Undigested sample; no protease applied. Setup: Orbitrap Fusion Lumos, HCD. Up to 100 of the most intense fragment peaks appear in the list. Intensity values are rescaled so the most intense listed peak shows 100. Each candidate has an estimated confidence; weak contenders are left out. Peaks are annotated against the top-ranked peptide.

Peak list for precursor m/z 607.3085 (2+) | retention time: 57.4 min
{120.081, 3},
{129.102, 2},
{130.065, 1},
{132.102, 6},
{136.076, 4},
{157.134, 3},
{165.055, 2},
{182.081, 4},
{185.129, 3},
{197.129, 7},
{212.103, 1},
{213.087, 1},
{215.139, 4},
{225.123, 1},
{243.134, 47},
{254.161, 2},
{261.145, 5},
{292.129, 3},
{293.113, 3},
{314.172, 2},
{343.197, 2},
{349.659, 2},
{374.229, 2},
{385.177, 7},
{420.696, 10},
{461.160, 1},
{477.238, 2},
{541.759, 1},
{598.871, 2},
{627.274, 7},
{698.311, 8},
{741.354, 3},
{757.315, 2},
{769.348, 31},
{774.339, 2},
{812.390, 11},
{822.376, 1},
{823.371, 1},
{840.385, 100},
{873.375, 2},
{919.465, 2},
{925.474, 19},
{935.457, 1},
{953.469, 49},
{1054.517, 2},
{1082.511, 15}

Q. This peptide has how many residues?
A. 11 residues in total.

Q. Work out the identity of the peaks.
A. b8 at 840.385; b9 at 953.469; y2-H2O at 243.134; b7 at 769.348; a9 at 925.474; b10 at 1082.511; a8 at 812.390; b8 2+ at 420.696; b6 at 698.311; b7 2+ at 385.177; b5 at 627.274; y1 at 132.102; y2 at 261.145; a7 at 741.354; int(AL) at 185.129; int(AL-CO) at 157.134; b9 2+ at 477.238; b6 2+ at 349.659; a10 at 1054.517; b2 at 254.161; int(ALE) at 314.172; y3 at 374.229; b8-H2O at 822.376; b10 2+ at 541.759; b9-H2O at 935.457

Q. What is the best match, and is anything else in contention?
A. RPEEDAAALEL
Match probability: 99%